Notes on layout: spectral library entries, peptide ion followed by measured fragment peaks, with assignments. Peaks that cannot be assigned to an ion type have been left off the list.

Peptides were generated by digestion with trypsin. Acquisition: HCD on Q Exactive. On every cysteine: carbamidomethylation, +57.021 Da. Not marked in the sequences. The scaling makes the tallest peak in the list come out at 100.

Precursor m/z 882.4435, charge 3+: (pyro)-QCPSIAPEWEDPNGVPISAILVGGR
```
1. pk 183.1490 12 [internal PI-CO]
2. pk 185.0919 10 [internal PS]
3. pk 199.1078 4 [internal PE-CO]
4. pk 201.1234 4 [internal SI]
5. pk 211.1440 8 [internal PI]
6. pk 212.1027 6 [internal PN]
7. pk 227.1024 11 [internal PE]
8. pk 244.0750 4 [a2+]
9. pk 269.1242 6 [internal PNG]
10. pk 270.1810 8 [internal LVG]
11. pk 272.0698 14 [b2+]
12. pk 280.1653 10 [internal PSI-H2O]
13. pk 289.1616 11 [y3+]
14. pk 298.1396 3 [internal APE]
15. pk 298.1757 6 [internal PSI]
16. pk 368.1929 5 [internal PNGV]
17. pk 369.1218 6 [b3+]
18. pk 369.2134 13 [internal PSIA]
19. pk 388.2297 6 [y4+]
20. pk 413.1827 6 [internal PEW]
21. pk 431.1570 3 [internal WED]
22. pk 438.1440 36 [b4-H2O+]
23. pk 456.1541 12 [b4+]
24. pk 482.2971 3 [internal PISAI]
25. pk 491.8063 7 [y10++]
26. pk 501.3144 10 [y5+]
27. pk 541.2438 5 [a5+]
28. pk 542.2229 11 [internal PEWE]
29. pk 551.2281 23 [b5-H2O+]
30. pk 569.2375 6 [b5+]
31. pk 614.3992 4 [y6+]
32. pk 640.2795 6 [b6+]
33. pk 657.2510 24 [internal PEWED]
34. pk 685.4341 4 [y7+]
35. pk 772.4671 20 [y8+]
36. pk 885.5492 3 [y9+]
37. pk 982.6040 100 [y10+]
38. pk 1138.6954 3 [y12+]
39. pk 1139.6953 4 [y12+ isotope]
40. pk 1349.7887 23 [y14+]
41. pk 1464.8115 5 [y15+]
```
Confidence: 99%

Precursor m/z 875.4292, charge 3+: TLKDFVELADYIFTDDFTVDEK
```
1. pk 185.1281 21 [internal LA]
2. pk 187.1438 36 [a2+]
3. pk 197.1281 34 [b2-H2O+]
4. pk 201.1233 24 [internal TV]
5. pk 215.1384 40 [b2+]
6. pk 229.1177 35 [internal VE]
7. pk 243.1333 23 [internal EL]
8. pk 258.1443 27 [y2-H2O+]
9. pk 276.1544 30 [y2+]
10. pk 300.1549 31 [internal LAD]
11. pk 332.1088 10 [internal TDD]
12. pk 364.1493 10 [internal FTD]
13. pk 391.1800 43 [y3+]
14. pk 463.2179 11 [internal LADY]
15. pk 591.2967 29 [y5+]
16. pk 704.3965 10 [b6+]
17. pk 738.3685 35 [y6+]
18. pk 833.4396 45 [b7+]
19. pk 853.3913 26 [y7+]
20. pk 946.5188 22 [b8+]
21. pk 968.4222 38 [y8+]
22. pk 1069.4648 64 [y9+]
23. pk 1132.5913 65 [b10+]
24. pk 1216.5380 100 [y10+]
25. pk 1329.6228 22 [y11+]
```
Confidence: 99%

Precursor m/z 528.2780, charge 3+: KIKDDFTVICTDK
```
1. pk 120.0810 69 [imm. F]
2. pk 129.1023 66 [y1-H2O+]
3. pk 130.0863 16 [y1-NH3+]
4. pk 133.0431 7 [imm. C(cam)]
5. pk 147.1128 24 [y1+]
6. pk 173.1285 25 [internal TV-CO]
7. pk 185.1648 11 [internal VI-CO]
8. pk 201.1232 12 [internal TV]
9. pk 213.1595 6 [internal VI]
10. pk 242.1863 8 [b2+]
11. pk 244.1291 7 [y2-H2O+]
12. pk 262.0857 7 [internal CT]
13. pk 262.1396 22 [y2+]
14. pk 274.1219 12 [internal IC]
15. pk 318.6548 13 [y5++]
16. pk 345.1775 6 [y3-H2O+]
17. pk 359.1017 6 [internal CTD-H2O]
18. pk 363.1871 36 [y3+]
19. pk 377.1121 12 [internal CTD]
20. pk 490.1972 6 [internal ICTD]
21. pk 505.2083 6 [y4-H2O+]
22. pk 523.2182 80 [y4+]
23. pk 600.3351 9 [b5+]
24. pk 607.2727 8 [y10++]
25. pk 636.3020 100 [y5+]
26. pk 735.3699 48 [y6+]
27. pk 747.4025 9 [b6+]
28. pk 830.4374 15 [b7-H2O+]
29. pk 836.4182 21 [y7+]
30. pk 848.4509 17 [b7+]
31. pk 947.5187 11 [b8+]
```
Confidence: 99%